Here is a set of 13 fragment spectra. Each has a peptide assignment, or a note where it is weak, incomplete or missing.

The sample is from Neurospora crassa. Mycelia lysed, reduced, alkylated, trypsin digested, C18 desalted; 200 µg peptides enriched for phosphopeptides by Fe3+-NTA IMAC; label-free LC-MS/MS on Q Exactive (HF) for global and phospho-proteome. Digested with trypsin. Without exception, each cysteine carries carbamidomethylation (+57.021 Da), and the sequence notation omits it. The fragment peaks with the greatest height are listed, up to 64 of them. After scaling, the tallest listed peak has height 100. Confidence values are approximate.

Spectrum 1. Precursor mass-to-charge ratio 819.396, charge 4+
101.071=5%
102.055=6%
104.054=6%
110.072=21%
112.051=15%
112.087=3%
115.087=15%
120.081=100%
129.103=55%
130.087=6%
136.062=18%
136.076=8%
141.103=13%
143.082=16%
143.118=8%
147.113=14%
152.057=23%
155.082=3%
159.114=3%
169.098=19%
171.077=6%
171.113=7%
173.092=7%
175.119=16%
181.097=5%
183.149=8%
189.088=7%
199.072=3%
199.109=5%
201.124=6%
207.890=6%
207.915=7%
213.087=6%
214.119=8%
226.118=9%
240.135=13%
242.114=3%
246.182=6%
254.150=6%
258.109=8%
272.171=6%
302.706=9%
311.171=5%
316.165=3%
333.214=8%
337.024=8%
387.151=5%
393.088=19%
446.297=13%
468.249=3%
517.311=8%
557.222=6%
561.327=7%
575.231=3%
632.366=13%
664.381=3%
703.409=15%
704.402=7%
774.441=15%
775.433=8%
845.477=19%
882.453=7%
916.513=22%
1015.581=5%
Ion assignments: -
Hits: unassigned

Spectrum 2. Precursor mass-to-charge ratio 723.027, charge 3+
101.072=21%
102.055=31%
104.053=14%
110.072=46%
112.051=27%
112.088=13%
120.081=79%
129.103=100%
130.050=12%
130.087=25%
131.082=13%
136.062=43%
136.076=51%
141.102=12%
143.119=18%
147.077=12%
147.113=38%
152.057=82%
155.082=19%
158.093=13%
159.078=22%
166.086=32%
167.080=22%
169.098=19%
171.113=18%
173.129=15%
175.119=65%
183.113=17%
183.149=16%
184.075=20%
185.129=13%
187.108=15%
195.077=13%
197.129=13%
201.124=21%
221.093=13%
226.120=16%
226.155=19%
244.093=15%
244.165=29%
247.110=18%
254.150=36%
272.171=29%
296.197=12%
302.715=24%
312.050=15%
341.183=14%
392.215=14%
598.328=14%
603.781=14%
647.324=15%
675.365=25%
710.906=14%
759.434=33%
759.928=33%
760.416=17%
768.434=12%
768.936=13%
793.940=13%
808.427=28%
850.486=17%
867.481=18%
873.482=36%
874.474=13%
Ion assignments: -
Hits: unassigned

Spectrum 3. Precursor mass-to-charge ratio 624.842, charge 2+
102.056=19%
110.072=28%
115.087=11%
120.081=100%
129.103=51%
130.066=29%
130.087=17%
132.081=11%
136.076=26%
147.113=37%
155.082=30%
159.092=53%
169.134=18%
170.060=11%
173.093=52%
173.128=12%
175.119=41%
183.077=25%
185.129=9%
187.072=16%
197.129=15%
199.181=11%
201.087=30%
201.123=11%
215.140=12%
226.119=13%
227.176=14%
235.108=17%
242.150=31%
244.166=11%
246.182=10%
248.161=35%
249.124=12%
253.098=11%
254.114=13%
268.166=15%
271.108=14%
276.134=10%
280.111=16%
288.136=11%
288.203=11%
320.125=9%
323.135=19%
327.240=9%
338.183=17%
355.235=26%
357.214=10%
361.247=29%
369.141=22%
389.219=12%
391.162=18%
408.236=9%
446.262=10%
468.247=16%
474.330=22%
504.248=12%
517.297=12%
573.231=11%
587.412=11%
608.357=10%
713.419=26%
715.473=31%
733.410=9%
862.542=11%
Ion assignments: 102.06 [a1], 120.08 [imm. F], 129.10 [y1-H2O], 130.09 [y1-NH3], 147.11 [y1], 173.09 [a2], 183.08 [b2-H2O], 201.09 [b2], 242.15 [internal GAI], 248.16 [y2], 254.11 [b3-H2O], 276.13 [internal FGA], 320.13 [internal DFG], 355.24 [internal GAII], 361.25 [y3], 369.14 [b4-H2O], 389.22 [internal FGAI], 391.16 [internal ADFG], 474.33 [y4], 573.23 [b6-H2O], 587.41 [y5], 715.47 [y7], 862.54 [y8]
Hits:
1) EAADFGAIIITK | 98%
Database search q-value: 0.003 | Residues the ladder does not order: E1-A2, A3-D4, G6-A7

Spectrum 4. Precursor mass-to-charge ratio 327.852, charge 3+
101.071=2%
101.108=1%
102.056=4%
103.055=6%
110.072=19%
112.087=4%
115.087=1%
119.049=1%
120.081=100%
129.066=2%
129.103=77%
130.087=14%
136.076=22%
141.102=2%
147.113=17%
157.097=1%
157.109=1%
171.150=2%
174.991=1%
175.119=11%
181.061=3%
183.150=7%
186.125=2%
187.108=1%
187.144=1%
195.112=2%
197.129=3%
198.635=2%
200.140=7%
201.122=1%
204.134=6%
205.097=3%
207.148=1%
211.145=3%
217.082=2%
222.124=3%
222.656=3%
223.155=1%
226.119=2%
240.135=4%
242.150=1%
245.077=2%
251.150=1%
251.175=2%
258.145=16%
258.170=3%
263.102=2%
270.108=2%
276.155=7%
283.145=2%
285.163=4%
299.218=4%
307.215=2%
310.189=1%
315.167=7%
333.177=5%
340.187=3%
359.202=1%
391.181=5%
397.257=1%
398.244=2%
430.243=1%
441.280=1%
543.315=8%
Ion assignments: 101.11 [imm. K], 102.06 [imm. E], 120.08 [imm. F], 129.10 [y1-H2O], 130.09 [y1-NH3], 136.08 [imm. Y], 147.11 [y1], 183.15 [internal PI-CO], 186.13 [y2-H2O], 187.11 [y2-NH3], 204.13 [y2], 211.15 [internal PI], 283.15 [a2], 315.17 [y3-H2O], 333.18 [y3], 340.19 [internal PIE], 543.32 [y5]
Hits:
1) FYKPIEGK | 70%

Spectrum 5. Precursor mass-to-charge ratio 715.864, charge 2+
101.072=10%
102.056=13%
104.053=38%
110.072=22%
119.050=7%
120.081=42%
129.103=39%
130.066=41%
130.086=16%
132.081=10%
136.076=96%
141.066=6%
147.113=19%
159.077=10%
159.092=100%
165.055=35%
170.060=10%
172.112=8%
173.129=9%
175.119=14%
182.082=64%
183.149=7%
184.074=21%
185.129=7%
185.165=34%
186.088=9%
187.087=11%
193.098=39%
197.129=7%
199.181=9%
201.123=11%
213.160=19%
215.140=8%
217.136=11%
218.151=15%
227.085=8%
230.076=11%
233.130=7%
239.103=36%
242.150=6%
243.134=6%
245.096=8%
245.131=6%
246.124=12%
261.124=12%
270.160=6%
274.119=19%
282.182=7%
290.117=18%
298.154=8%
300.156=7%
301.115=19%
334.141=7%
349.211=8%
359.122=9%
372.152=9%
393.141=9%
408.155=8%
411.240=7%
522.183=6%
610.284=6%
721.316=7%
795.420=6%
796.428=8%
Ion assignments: -
Hits: not identified

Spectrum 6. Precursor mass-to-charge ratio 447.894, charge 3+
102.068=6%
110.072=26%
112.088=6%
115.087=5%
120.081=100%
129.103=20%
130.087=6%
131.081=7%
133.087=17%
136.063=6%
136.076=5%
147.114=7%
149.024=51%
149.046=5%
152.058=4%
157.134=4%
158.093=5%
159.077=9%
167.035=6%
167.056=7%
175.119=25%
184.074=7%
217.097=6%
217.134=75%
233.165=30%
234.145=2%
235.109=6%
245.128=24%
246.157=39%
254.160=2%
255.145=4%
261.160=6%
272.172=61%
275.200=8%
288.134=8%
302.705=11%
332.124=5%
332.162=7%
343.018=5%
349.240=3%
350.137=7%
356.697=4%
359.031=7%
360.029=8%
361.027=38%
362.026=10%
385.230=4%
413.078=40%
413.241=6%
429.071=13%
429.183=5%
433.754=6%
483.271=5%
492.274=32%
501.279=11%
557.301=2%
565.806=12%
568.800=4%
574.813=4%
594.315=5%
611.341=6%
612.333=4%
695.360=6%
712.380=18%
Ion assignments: -
Hits: unassigned

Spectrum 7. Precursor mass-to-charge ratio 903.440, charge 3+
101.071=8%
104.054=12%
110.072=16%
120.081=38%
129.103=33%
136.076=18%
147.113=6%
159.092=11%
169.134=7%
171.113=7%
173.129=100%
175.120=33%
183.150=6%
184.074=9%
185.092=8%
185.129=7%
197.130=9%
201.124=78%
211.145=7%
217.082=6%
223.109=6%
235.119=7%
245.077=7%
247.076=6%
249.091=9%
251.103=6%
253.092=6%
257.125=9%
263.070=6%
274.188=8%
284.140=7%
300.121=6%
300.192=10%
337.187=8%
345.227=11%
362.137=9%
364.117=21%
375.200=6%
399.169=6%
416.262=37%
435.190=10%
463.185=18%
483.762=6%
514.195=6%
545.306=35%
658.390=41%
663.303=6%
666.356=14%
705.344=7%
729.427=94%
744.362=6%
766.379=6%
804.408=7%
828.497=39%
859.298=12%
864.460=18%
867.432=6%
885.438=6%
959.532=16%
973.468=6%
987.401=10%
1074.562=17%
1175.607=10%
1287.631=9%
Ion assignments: -
Hits: none found

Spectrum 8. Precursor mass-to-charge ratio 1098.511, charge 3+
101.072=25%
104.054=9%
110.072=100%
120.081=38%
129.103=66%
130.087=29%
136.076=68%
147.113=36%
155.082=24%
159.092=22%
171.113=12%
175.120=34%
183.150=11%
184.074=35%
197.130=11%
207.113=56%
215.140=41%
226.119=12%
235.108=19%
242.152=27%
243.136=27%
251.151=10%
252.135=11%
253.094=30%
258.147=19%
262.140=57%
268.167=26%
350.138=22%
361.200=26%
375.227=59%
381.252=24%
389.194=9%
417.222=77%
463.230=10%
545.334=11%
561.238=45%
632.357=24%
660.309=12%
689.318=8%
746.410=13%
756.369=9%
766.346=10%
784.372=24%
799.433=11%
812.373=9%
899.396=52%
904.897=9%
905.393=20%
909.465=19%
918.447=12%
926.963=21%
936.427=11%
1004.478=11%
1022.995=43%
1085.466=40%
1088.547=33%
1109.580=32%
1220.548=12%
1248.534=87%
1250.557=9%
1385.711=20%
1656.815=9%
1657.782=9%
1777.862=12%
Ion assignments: -
Hits: not identified

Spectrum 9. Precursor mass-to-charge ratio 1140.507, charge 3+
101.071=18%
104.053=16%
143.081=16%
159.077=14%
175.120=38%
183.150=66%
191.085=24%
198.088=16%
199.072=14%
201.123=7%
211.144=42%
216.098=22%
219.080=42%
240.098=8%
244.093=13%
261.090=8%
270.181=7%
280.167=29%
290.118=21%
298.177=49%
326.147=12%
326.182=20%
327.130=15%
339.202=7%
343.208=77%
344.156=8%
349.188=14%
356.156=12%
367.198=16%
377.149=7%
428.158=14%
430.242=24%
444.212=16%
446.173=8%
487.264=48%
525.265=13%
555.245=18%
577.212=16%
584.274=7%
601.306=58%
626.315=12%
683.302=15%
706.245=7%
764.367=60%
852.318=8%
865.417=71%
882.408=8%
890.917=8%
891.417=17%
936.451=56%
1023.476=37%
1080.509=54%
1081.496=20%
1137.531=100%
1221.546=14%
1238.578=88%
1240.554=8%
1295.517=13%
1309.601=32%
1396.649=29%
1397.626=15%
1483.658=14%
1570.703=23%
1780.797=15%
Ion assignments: -
Hits: unidentified

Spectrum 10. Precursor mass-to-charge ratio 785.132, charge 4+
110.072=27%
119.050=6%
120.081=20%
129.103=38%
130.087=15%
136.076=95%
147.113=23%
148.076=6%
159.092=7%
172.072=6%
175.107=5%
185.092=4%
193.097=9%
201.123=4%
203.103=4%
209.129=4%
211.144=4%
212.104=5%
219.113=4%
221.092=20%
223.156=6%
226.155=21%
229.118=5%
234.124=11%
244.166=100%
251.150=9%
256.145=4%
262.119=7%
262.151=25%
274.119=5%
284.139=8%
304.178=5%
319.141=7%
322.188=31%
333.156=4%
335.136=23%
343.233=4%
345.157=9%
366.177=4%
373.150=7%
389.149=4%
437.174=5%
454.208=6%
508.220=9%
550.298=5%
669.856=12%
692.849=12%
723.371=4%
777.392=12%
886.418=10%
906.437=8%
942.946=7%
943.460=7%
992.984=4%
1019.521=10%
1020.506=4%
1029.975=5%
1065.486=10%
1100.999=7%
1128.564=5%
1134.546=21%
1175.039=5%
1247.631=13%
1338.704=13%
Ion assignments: 120.08 [imm. F], 129.10 [y1-H2O], 130.09 [y1-NH3], 136.08 [imm. Y], 147.11 [y1], 159.09 [imm. W], 172.07 [internal GN], 193.10 [a2], 201.12 [internal ID-CO], 212.10 [internal PN], 219.11 [internal FA], 221.09 [b2], 226.16 [y2-H2O], 229.12 [internal ID], 234.12 [internal NF-CO], 244.17 [y2], 256.15 [internal PW-CO], 262.12 [internal NF], 284.14 [internal PW], 319.14 [internal GNF], 333.16 [internal NFA], 335.14 [b3], 343.23 [y3], 550.30 [y9++]
Hits:
1) YGNFAAGTEPWKEYGRPNDWNIDLVPK | 60%

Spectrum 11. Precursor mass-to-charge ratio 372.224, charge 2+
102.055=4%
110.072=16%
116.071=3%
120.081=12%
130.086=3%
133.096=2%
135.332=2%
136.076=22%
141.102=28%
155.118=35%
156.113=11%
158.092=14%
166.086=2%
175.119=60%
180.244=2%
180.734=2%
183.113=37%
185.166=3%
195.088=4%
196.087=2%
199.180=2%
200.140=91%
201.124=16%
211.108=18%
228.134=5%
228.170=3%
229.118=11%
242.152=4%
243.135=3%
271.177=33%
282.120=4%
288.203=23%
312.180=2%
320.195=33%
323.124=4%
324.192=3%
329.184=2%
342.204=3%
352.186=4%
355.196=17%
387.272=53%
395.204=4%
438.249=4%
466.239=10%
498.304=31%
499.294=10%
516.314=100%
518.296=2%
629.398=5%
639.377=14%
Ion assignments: -
Hits: no confident match

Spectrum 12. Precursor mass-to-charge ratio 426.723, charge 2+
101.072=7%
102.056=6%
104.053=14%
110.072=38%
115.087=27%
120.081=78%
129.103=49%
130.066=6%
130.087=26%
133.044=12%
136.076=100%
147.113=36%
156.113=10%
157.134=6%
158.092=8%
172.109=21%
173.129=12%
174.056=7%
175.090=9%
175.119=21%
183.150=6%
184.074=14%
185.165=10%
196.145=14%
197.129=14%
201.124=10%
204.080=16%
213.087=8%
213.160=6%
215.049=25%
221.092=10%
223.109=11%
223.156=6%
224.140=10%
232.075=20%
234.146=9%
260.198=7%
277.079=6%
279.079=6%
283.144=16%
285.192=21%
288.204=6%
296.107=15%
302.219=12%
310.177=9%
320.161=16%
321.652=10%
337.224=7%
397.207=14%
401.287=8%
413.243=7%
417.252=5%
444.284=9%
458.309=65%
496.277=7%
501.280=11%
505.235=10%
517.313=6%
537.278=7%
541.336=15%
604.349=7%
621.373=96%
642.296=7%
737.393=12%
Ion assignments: -
Hits: no reliable match

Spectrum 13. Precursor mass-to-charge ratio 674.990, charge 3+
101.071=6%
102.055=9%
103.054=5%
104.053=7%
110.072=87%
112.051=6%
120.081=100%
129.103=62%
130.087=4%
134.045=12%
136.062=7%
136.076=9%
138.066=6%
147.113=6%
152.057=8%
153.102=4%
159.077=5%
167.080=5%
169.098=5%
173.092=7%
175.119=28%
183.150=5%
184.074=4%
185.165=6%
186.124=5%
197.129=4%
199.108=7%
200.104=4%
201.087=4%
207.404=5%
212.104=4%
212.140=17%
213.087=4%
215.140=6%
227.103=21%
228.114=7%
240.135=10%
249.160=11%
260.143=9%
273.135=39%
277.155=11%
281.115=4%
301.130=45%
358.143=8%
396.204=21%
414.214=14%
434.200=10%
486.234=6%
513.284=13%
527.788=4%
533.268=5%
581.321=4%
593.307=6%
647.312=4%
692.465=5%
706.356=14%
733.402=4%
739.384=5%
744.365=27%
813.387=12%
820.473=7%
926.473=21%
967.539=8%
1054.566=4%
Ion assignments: -
Hits: no confident match